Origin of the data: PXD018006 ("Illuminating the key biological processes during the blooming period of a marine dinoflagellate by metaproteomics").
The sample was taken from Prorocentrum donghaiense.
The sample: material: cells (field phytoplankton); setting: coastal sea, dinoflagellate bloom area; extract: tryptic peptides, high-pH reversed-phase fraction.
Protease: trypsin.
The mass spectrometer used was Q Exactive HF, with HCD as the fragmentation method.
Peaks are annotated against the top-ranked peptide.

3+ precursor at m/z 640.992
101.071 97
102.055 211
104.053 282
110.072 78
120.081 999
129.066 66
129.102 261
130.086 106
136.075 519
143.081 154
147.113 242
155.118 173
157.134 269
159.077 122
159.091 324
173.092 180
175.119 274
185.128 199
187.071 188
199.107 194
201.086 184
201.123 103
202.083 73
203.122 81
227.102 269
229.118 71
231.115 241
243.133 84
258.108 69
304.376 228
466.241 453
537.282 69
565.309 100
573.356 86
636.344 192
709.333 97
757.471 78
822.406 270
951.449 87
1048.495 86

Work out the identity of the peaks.
imm(Y)	136.08
y4	466.24
imm(W)	159.09
imm(M)	104.05
y1	175.12
y8	822.41
b2	231.12
imm(E)	102.06
y6	636.34
y5	565.31
y9	951.45
y10	1048.50
a2	203.12
internal GEA	258.11

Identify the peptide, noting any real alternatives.
1) VMIWELTPEGEAVGYAR, probability 99%

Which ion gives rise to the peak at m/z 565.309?
That peak, m/z 565.309, is y5: the last 5 residues (VGYAR), charge 1+.

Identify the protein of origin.
Guanine nucleotide-binding protein subunit beta-like protein (PCOR1329_LOCUS7488, A0ABN9Q397, Prorocentrum cordatum), residues 67 to 83.

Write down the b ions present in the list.
b2.